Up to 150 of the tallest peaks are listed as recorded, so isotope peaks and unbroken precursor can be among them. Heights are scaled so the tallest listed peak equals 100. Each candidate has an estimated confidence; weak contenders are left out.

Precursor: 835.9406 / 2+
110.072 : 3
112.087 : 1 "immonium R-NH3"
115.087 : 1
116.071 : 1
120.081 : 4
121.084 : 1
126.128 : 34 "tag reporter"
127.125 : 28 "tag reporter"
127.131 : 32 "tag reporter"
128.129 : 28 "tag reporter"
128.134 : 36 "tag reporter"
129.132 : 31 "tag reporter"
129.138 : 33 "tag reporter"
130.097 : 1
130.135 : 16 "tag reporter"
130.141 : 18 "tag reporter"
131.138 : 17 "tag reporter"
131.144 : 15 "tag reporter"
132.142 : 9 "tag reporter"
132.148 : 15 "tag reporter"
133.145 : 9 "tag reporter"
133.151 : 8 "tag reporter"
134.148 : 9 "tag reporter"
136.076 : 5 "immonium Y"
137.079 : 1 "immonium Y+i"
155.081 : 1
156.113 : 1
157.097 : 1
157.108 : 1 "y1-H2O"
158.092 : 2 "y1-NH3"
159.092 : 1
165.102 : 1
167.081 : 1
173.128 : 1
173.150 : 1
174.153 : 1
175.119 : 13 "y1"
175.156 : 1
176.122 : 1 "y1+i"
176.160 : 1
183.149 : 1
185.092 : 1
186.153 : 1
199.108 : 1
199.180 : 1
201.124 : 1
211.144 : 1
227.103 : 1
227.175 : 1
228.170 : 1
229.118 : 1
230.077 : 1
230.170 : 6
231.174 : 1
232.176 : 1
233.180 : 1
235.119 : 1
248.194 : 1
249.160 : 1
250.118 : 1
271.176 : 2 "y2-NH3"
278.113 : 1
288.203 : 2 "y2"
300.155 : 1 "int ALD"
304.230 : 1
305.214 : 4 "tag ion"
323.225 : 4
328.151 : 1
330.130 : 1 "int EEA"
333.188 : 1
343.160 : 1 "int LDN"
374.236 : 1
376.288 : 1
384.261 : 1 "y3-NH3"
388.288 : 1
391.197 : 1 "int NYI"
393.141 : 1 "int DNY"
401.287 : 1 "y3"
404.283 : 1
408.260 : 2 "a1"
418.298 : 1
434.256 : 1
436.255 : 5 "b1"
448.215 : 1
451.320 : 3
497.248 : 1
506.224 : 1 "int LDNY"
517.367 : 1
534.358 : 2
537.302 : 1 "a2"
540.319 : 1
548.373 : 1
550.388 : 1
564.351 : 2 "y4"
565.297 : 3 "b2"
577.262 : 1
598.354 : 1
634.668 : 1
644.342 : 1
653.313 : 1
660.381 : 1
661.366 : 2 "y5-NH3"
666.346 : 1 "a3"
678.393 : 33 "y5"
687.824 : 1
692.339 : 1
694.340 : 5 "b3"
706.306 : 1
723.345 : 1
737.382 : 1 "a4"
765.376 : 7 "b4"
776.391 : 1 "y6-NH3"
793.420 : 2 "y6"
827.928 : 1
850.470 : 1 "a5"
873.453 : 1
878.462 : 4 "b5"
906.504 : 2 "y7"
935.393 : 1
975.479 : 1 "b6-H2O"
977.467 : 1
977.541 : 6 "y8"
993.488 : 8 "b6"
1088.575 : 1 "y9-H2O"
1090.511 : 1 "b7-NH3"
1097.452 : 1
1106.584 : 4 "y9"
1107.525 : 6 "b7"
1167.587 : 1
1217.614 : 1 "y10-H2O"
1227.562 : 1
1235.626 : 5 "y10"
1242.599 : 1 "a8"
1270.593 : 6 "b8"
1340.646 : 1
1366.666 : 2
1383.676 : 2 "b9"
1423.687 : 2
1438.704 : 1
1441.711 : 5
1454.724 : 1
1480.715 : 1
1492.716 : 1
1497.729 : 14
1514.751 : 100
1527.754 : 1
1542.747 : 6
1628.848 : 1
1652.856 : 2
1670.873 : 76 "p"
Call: [TMTpro]-MEEALDNYIIR
Assignment confidence: confident, 99%
Modifications: a TMTpro tag on the N-terminus | Formula: C67[13C]7H120N16[15N]2O23S | Precursor mass error: -0.2 ppm | Explained intensity: 75% | Backbone bonds with an ion: 10 of 10 | From protein: propionyl-CoA carboxylase (LOC103054318, A0A9F2PML3) | Position in protein: 15-25 | Species: Python bivittatus | Residues the ladder does not order: none

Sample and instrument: The specimen is from Python bivittatus. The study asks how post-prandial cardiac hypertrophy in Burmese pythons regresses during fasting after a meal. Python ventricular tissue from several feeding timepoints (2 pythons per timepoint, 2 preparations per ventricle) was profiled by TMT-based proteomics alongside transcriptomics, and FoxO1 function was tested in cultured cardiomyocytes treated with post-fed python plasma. Experimental condition: material: heart ventricle tissue; mixed: pooled feeding timepoints (TMT multiplex). Protein cleavage by trypsin. Which instrument? Q Exactive HF-X. Multiply charged fragments may be listed at their singly charged m/z, since the data were charge-deconvoluted.